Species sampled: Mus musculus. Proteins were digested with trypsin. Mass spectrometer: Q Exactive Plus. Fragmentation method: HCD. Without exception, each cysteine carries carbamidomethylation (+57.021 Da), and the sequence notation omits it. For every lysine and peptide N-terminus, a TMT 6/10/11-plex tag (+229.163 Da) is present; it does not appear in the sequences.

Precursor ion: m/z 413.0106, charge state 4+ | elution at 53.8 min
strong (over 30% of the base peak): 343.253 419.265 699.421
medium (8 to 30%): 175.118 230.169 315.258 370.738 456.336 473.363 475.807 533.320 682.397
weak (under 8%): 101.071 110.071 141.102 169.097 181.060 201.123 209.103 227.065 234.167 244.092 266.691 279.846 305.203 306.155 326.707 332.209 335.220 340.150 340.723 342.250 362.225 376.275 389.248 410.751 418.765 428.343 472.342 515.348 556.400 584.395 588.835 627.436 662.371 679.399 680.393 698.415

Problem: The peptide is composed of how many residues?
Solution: Its length is 10 residues.

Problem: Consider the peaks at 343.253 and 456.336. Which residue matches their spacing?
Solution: A gap of 113.083 fits leucine or isoleucine (L/I), residue mass 113.084.

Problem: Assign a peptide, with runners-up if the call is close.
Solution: {"LLQDLPAHKR": 0.99}

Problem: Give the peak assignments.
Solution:
101.07 Imm-Q
110.07 Imm-H
141.10 int(PA-CO)
169.10 int(PA)
175.12 y1
209.10 int(AH)
230.17 cleaved tag
244.09 int(QD)
266.69 y2^2
279.85 y5^3
306.16 int(PAH)
315.26 a1
326.71 y3-NH3^2
335.22 y3^2
343.25 b1
362.23 y4-NH3^2
370.74 y4^2
410.75 y5-NH3^2
419.27 y5^2
428.34 a2
456.34 b2
475.81 y6^2
515.35 y2-NH3
533.32 y7^2
556.40 a3
584.40 b3
588.84 y8-NH3^2
682.40 b4-NH3
699.42 b4

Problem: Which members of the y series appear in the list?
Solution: y1, y2, y3, y4, y5, y6 and y7.

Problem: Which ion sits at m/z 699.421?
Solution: The ion b4 accounts for m/z 699.421: the first 4 residues (LLQD), charge 1+.